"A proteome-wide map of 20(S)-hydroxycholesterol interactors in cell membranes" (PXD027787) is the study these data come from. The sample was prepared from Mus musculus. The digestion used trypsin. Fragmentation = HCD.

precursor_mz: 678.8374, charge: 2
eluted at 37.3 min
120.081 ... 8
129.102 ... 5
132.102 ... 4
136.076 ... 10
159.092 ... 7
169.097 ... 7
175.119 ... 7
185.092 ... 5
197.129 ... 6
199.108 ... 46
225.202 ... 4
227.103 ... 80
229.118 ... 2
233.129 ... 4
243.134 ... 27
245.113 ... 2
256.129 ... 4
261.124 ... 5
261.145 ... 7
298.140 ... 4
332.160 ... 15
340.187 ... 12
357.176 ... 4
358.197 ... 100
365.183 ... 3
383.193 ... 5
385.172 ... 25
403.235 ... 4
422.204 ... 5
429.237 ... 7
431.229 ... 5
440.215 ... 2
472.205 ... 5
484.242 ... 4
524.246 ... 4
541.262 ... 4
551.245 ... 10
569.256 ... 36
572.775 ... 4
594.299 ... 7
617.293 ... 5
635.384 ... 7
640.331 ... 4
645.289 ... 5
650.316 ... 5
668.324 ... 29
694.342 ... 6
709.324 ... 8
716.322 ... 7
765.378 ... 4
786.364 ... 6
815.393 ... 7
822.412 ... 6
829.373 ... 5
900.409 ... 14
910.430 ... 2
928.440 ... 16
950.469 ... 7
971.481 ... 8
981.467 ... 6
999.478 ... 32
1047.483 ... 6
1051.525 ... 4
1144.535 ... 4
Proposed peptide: VPSPTGEPYAPEL
Posterior probability: 0.99
Other contenders: nothing close
Elemental formula: C62H93N13O21 | Monoisotopic mass: 1355.6609 Da | Intensity explained: 53% | Bonds covered: 7 of 12 | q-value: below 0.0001 | Neutral mass: 1355.660 Da | Residues whose order the peaks leave open: V1-P2, S3-E7
What each peak is: 132.102 -> y1, 261.145 -> y2, 358.197 -> y3, 429.237 -> y4, 197.129 -> b2, 668.324 -> b7, 765.378 -> b8, 928.440 -> b9, 999.478 -> b10, 243.134 -> y2-H2O, 340.187 -> y3-H2O, 650.316 -> b7-H2O, 910.430 -> b9-H2O, 981.467 -> b10-H2O, 640.331 -> a7, 971.481 -> a10, 256.129 -> PTG internal, 298.140 -> APE internal, 332.160 -> PYA internal, 383.193 -> PSPT internal, 385.172 -> PTGE internal, 440.215 -> PSPTG internal, 569.256 -> PSPTGE internal, 645.289 -> PTGEPY internal, 136.076 -> immonium Y